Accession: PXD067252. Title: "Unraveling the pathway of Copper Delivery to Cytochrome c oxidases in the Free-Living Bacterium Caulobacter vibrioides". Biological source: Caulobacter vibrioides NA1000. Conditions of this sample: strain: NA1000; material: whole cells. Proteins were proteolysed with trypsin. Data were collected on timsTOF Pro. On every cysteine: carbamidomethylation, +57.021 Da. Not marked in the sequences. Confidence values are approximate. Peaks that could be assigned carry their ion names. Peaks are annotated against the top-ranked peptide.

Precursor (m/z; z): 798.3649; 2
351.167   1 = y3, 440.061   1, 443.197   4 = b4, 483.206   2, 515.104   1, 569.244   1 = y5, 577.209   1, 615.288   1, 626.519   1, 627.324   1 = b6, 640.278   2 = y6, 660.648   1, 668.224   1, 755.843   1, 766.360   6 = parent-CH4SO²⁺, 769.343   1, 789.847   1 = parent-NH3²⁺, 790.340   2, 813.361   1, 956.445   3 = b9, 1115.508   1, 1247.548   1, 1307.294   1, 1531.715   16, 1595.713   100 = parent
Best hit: NRGDIAVDDASMM(ox)KG
ID confidence: likely
Other possibilities: NRGDIAVDDASM(ox)MKG, unlikely
These differ only in where the modification sits.
Source protein: NADH-quinone oxidoreductase subunit K (nuoK, B8GWU1); Protein positions: 87-101; Protein's organism: Caulobacter vibrioides; Observed mass: 1594.715 Da